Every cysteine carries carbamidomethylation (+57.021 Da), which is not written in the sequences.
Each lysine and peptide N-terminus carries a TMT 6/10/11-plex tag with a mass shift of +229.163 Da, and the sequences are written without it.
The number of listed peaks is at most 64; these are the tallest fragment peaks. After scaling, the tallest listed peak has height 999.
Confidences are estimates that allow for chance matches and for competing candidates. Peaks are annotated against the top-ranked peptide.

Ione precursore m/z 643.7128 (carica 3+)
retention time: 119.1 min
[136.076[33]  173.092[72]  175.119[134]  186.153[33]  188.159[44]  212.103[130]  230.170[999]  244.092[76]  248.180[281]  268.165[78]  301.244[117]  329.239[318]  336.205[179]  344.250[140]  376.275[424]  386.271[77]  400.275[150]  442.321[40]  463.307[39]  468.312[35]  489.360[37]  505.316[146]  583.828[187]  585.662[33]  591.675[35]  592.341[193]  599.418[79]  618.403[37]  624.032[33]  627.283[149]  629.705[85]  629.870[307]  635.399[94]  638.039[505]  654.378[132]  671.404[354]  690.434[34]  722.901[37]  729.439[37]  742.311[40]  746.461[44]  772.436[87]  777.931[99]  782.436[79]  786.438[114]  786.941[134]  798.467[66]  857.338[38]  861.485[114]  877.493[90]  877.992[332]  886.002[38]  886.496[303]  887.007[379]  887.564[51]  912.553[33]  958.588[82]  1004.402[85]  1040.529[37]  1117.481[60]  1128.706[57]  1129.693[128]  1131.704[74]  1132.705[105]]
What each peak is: 376.28 y1; 505.32 y2; 618.40 y3; 746.46 y4; 861.49 y5; 629.87 y8 2+; 722.90 y10 2+; 772.44 y11 2+; 386.27 b1; 671.40 b4; 336.21 b4 2+; 912.55 b6; 592.34 b8 2+; 729.44 y4-NH3; 468.31 b2-NH3; 654.38 b4-NH3; 782.44 b5-NH3; 583.83 b8-NH3 2+; 638.04 precursor-NH3 3+; 230.17 whole tag
Proposed sequence: RVADQLRDQLEK
Probability: 99%
Competing matches: -
PTMs: only the fixed ones; Formula: C77[13C]8H147N23[15N]2O25; Calculated mass: 1928.1209 Da; Backbone bonds with an ion: 9 of 11; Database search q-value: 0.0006; From protein: Myosin-14 (MYH14, Q7Z406); Taxon: Homo sapiens

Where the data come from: Species: Homo sapiens. Sample conditions: material: lung tissue; clinical group: never-smoker lung adenocarcinoma without EGFR or ALK alteration; extract: tryptic peptides, high-pH reversed-phase fraction, global proteome; fraction: 18. The peptides result from digestion with trypsin. How were the spectra acquired? On Q Exactive, using HCD.